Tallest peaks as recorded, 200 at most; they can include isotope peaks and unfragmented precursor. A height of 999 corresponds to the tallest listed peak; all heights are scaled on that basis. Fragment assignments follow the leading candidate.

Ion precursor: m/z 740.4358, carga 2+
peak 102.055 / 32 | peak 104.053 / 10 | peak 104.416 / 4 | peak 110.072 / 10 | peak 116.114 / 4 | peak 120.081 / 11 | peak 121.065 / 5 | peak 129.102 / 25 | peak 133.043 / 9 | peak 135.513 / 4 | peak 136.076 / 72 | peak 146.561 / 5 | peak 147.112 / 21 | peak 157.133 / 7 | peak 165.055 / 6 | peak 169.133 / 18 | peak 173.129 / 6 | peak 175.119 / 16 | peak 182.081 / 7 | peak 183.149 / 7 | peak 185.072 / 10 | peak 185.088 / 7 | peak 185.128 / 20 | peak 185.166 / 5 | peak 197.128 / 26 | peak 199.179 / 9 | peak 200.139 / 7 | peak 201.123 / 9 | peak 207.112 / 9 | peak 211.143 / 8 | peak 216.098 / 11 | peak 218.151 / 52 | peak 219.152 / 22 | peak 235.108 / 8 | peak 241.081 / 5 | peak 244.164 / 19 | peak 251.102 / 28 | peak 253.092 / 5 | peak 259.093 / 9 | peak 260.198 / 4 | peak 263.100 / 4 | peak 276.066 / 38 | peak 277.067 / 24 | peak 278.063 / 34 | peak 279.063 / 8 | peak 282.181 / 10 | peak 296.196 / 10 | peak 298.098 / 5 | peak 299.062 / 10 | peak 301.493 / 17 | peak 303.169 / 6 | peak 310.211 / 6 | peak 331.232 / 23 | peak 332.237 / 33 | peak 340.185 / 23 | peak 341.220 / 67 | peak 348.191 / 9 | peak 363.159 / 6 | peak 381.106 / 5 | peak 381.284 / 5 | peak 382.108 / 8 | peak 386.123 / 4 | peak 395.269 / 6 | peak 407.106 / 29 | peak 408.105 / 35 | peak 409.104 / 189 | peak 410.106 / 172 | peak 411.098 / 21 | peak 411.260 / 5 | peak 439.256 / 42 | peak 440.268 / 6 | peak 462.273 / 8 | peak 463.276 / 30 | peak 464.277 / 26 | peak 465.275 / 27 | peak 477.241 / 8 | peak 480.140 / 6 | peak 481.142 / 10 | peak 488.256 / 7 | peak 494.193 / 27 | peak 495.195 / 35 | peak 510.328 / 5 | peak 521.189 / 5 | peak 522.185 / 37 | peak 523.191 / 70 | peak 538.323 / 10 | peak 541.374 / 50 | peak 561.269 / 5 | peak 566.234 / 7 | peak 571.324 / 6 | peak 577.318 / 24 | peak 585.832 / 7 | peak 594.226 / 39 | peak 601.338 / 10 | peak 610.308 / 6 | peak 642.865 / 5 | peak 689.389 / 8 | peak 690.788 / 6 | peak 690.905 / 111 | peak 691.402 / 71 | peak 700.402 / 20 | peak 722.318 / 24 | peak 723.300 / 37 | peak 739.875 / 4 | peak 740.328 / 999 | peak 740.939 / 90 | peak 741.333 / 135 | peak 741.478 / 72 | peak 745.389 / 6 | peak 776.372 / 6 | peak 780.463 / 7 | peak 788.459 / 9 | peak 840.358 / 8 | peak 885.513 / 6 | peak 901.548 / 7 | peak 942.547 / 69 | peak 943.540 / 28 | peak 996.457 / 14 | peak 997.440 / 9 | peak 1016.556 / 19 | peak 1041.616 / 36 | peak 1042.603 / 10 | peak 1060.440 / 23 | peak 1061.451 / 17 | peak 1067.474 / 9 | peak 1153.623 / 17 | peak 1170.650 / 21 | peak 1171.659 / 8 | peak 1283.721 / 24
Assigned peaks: 175.119 (y1), 488.256 (y4), 601.338 (y5), 700.402 (y6), 885.513 (y7), 942.547 (y8), 1041.616 (y9), 1170.650 (y10), 585.832 (y10²⁺), 1283.721 (y11), 690.905 (y12²⁺), 197.128 (b2), 310.211 (b3), 439.256 (b4), 538.323 (b5), 780.463 (b7), 440.268 (b8²⁺), 1153.623 (y10-NH3), 577.318 (y10-NH3²⁺), 169.133 (a2), 411.260 (a4), 510.328 (a5), 340.185 (internal PLE), 341.220 (internal VIQ), 102.055 (immonium E), 691.402 (y12²⁺ 13C), 1171.659 (y10 13C)
Possible identities:
#1 VPLEVGK[Carbamidomethyl]VIQQGR (0.90)
Monoisotopic mass: 1478.8569 Da
Share of listed intensity explained: 18%
Cleavages seen: 10 of 12
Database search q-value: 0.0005

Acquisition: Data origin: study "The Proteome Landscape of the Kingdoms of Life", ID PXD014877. Conditions of this sample: organism: Gallus gallus; fraction: high-pH fraction 7. Protein digestion was performed with trypsin. Fragment spectra were generated by HCD and measured on Q Exactive.